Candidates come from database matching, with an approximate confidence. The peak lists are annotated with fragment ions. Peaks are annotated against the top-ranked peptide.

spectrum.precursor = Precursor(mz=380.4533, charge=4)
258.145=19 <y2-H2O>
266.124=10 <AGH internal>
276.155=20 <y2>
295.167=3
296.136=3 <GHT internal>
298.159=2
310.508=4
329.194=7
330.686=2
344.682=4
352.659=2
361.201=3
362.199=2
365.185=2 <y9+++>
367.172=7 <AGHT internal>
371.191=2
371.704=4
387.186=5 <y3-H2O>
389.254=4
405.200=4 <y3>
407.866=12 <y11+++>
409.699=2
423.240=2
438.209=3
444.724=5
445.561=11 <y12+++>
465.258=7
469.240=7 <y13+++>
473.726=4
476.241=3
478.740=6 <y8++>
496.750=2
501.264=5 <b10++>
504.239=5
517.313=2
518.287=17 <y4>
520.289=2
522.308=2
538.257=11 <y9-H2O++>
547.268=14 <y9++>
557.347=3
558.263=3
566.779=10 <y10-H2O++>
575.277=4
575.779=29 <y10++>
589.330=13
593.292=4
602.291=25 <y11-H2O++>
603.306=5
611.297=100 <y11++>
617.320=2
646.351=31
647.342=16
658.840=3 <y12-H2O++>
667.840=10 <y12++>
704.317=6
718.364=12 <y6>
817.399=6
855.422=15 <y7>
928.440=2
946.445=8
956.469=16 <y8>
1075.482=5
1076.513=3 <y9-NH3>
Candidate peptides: {"LALAGHTHAELEEK": "firm, 99%"}
Modified residues: none
Formula: C66H107N19O22
Calculated monoisotopic mass: 1517.7838 Da
Share of listed intensity explained: 66%
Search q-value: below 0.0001
Source protein: Polyketide synthase (MXAN_4528, Q1D3S7)

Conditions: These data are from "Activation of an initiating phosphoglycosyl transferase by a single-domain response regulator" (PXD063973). The sample is from Myxococcus xanthus DK 1622. The sample: strain: DK1622 background; material: cells. Cleavage enzyme: trypsin. Instrument and fragmentation method: Orbitrap Exploris 480, HCD.